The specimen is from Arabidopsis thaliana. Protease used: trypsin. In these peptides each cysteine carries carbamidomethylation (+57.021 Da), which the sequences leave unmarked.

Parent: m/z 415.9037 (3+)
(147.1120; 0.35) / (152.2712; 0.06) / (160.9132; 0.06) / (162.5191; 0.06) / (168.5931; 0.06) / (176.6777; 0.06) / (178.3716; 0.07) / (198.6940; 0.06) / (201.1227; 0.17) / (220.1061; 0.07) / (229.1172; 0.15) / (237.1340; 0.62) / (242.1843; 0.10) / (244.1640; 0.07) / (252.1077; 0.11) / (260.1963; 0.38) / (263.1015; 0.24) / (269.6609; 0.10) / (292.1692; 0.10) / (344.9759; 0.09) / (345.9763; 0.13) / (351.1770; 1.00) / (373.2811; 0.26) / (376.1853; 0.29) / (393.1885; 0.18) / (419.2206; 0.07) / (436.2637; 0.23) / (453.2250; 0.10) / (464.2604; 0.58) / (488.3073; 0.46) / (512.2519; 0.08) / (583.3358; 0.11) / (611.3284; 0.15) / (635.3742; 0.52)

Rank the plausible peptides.
VHNLFFDLLK
Conf.: 0.99
Other contenders: none

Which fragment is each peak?
y1 147.1120
int(DL-CO) 201.1227
int(DL) 229.1172
b2 237.1340
y2-H2O 242.1843
int(HN) 252.1077
y2 260.1963
int(FD) 263.1015
b3 351.1770
y3 373.2811
int(FDL) 376.1853
a4 436.2637
b4 464.2604
y4 488.3073
a5 583.3358
b5 611.3284
y5 635.3742